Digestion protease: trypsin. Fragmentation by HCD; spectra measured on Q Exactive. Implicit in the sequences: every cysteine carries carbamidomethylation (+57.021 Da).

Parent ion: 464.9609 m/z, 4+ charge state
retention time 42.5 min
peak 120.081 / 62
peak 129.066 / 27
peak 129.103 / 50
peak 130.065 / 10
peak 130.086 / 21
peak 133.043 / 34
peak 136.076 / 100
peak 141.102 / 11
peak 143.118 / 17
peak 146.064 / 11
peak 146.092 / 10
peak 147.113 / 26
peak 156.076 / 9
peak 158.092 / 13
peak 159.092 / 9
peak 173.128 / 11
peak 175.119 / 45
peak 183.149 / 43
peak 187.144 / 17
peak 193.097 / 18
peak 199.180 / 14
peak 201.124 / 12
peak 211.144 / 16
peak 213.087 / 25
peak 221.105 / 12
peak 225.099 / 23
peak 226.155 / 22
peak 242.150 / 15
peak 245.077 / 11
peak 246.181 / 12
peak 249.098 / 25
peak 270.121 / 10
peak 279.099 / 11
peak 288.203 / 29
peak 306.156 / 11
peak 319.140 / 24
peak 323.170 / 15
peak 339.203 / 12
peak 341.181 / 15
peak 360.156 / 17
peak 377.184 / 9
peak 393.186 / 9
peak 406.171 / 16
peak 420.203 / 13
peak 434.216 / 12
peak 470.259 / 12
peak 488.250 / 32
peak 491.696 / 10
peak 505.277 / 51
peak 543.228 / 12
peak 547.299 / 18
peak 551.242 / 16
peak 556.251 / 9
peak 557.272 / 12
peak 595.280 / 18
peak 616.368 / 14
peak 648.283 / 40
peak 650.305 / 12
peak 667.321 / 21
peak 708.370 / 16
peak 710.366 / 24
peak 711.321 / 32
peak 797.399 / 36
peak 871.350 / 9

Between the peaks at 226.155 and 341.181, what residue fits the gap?
Delta = 115.026; match: aspartate (D) (residue mass 115.027).

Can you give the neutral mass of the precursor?
It comes to 1855.814 Da, via (m/z − 1.00728) × 4.

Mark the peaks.
mz,ion
319.140,y2
406.171,y3
543.228,y4
711.321,y6
871.350,y7
226.155,b2
341.181,b3
488.250,b4
648.283,b5
491.696,y8-NH3++
323.170,b3-H2O
306.156,PAH internal
339.203,PLQ internal
360.156,PDF internal
393.186,PAHS internal
667.321,PLQCPA internal
120.081,Imm-F
133.043,Imm-C(cam)
136.076,Imm-Y

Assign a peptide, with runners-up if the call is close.
KPDFCPLQCPAHSHY [confident, 99%]

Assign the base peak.
Identity of m/z 136.076: Imm-Y - the immonium ion of tyrosine.

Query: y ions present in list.
y2, y3, y4, y6 and y7.

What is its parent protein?
Mucin-2 (Fcgbp, E9Q9C6), residues 1909 to 1923; the same sequence is also encoded elsewhere (other genes: 1).

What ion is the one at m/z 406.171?
Ion y3 is the peak at m/z 406.171: the last 3 residues (SHY), charge 1+.